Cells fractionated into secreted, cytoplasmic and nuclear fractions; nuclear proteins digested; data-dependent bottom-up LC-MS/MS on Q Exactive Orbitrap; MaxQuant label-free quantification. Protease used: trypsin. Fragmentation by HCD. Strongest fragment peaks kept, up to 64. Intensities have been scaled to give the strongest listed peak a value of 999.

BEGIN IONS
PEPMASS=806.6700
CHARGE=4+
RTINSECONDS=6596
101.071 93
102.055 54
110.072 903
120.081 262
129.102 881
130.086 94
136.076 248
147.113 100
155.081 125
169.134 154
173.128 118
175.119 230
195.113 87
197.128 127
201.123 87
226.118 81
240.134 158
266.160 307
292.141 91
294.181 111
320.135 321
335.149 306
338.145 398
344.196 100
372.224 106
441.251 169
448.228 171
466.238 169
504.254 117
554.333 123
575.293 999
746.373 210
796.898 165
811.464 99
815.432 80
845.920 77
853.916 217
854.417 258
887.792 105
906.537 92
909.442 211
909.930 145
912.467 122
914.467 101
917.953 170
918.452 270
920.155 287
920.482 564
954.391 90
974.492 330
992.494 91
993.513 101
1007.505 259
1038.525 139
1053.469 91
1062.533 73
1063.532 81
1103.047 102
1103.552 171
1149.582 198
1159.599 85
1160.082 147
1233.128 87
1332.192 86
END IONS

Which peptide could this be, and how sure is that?
EAHKPPVFIEKLQNTGVADGYPVRLEC[Carbamidomethyl]R [99%]

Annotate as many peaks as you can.
101.071 is imm(Q) | 102.055 is a1 | 110.072 is imm(H) | 120.081 is imm(F) | 136.076 is imm(Y) | 169.134 is PV-CO internal | 175.119 is y1 | 195.113 is PP internal | 197.128 is PV internal | 266.160 is HK internal | 294.181 is PPV internal | 320.135 is b3-H2O | 335.149 is y2 | 338.145 is b3 | 344.196 is PVF internal | 441.251 is PPVF internal | 448.228 is b4-H2O | 466.238 is b4 | 554.333 is PPVFI internal | 575.293 is y9++ | 746.373 is y13++ | 796.898 is y14++ | 815.432 is y6-NH3 | 853.916 is y15++ | 854.417 is y15++ M+1 | 887.792 is y23+++ | 909.442 is y16-NH3++ | 912.467 is y7-NH3 | 917.953 is y16++ | 918.452 is y16++ M+1 | 920.155 is y24+++ | 920.482 is y24+++ M+1 | 974.492 is y17++ | 1038.525 is y18++ | 1103.047 is y19++ | 1103.552 is y19++ M+1 | 1149.582 is y9 | 1159.599 is y20++ | 1233.128 is y21++

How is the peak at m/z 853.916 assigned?
m/z 853.916, ion y15++, the last 15 residues (NTGVADGYPVRLECR), charge 2+.

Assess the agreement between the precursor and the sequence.
Since the calculated m/z is 806.6725, the error works out to -3.1 ppm.

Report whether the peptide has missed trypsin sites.
2 skipped, after K11 and R24.